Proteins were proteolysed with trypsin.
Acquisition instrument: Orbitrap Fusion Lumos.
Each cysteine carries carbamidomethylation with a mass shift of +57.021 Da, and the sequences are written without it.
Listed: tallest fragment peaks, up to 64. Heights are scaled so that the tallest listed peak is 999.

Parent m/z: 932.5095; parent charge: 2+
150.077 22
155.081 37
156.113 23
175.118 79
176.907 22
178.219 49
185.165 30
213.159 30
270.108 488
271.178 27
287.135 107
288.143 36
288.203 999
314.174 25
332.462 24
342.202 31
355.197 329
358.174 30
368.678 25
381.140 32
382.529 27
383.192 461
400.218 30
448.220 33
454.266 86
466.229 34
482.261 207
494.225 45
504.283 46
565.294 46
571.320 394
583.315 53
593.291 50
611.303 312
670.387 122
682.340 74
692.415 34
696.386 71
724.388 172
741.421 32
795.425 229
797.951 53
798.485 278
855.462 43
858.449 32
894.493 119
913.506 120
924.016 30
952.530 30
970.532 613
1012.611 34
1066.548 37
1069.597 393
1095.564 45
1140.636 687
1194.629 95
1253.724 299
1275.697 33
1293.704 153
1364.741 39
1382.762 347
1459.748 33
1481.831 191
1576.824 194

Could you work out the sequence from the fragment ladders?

The precursor appears at m/z 932.5095 with charge 2+; its neutral mass is 1863.004 Da.

y ladder, read from the C-terminal end, beginning with water plus a proton (19.018):
y1 175.118: +156.100 = R
y2 288.203: +113.085 = L/I
y 571.320: +283.117 = a gap that fits P + W (order open)
y 670.387: +99.067 = V
y 798.485: +128.098 = K
y 913.506: +115.021 = D
y 970.532: +57.026 = G
y 1069.597: +99.065 = V
y 1140.636: +71.039 = A
y 1253.724: +113.088 = L/I
y 1382.762: +129.038 = E
y 1481.831: +99.069 = V
From the final y ion to the full peptide (MH+): 382.18 = a gap that this step does not resolve

b series (read from the N-terminus; start 1.007, a proton):
b2 155.081: +154.074 = a gap that fits G + P (order open)
b3 270.108: +115.027 = D
b4 383.192: +113.084 = L/I
b5 482.261: +99.069 = V
b6 611.303: +129.042 = E
b7 724.388: +113.085 = L/I
b8 795.425: +71.037 = A
b9 894.493: +99.068 = V
b11 1066.548: +172.055 = a gap that fits D + G (order open)
b12 1194.629: +128.081 = K
b13 1293.704: +99.075 = V
b 1576.824: +283.120 = a gap that fits P + W (order open)
How far from the last b ion to MH+ minus water? 269.18 = a gap that fits L/I + R (order open)

Partial sequence: <154.074>DLVELAVGDKV<283.120>LR. L = Leu or Ile.

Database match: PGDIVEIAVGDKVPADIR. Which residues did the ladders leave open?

PG accounts for the 154.074 gap (calc. 154.074).
PAD accounts for the 283.120 gap (calc. 283.117).
The whole peptide comes to 1863.010 Da, against 1863.004 measured.

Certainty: very strong
Ions assigned: 155.081 [b2]; 175.118 [y1]; 185.165 [internal IV-CO]; 213.159 [internal IV]; 270.108 [b3]; 271.178 [y2-NH3]; 288.203 [y2]; 342.202 [internal IVE]; 355.197 [a4]; 383.192 [b4]; 400.218 [internal VGDK]; 454.266 [a5]; 482.261 [b5]; 571.320 [y5]; 593.291 [b6-H2O]; 611.303 [b6]; 670.387 [y6]; 724.388 [b7]; 741.421 [y14^2]; 795.425 [b8]; 798.485 [y7]; 894.493 [b9]; 913.506 [y8]; 970.532 [y9]; 1066.548 [b11]; 1069.597 [y10]; 1140.636 [y11]; 1194.629 [b12]; 1253.724 [y12]; 1275.697 [b13-H2O]; 1293.704 [b13]; 1364.741 [y13-H2O]; 1382.762 [y13]; 1481.831 [y14]; 1576.824 [b16]